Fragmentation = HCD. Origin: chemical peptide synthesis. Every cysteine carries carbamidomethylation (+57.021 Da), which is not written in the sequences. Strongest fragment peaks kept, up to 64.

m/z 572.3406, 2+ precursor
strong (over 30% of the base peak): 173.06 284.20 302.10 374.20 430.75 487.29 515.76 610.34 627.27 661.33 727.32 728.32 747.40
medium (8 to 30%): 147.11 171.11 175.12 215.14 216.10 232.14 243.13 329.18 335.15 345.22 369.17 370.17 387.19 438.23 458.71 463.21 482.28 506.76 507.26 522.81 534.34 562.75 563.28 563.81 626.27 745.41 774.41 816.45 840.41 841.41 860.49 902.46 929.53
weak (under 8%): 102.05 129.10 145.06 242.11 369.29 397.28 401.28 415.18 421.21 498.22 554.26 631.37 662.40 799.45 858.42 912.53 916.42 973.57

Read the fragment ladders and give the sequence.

The 2+ precursor ion, m/z 572.3406, has neutral mass 1142.667 Da.

Beginning at water plus a proton (19.018), read the y ions from the C-terminus:
y1 175.12: +156.10 = R
y2 232.14: +57.02 = G
y3 345.22: +113.08 = L/I
y4 482.28: +137.06 = H
y5 610.34: +128.06 = Q
y6 747.40: +137.06 = H
y7 860.49: +113.09 = L/I
y8 973.57: +113.08 = L/I
Between the last y ion and the whole peptide (MH+): 170.10 = possibly A + V, or G + L/I (order not shown)

From a start of one proton (1.007), the b ions read from the N-terminal end:
b2 171.11: +170.10 = possibly A + V, or G + L/I (order not shown)
b3 284.20: +113.09 = L/I
b4 397.28: +113.08 = L/I
b5 534.34: +137.06 = H
b6 662.40: +128.06 = Q
b8 912.53: +250.13 = possibly H + L/I (order not shown)
How far from the last b ion to MH+ minus water? 213.13 = possibly G + R (order not shown)

Partial sequence: {170.10}LLHQHLGR. Each L may be isoleucine.

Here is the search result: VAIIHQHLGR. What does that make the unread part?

VA accounts for the 170.10 gap (calc. 170.106).
The whole peptide comes to 1142.667 Da, against 1142.667 measured.

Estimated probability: 99%
Ion assignments: b2 = 171.11, y1 = 175.12, y2 = 232.14, b3 = 284.20, y3 = 345.22, a4 = 369.29, y6²⁺ = 374.20, b4 = 397.28, y7²⁺ = 430.75, y4 = 482.28, y8²⁺ = 487.29, y9²⁺ = 522.81, b5 = 534.34, y5 = 610.34, b6 = 662.40, y6 = 747.40, y7 = 860.49, b8 = 912.53, y8 = 973.57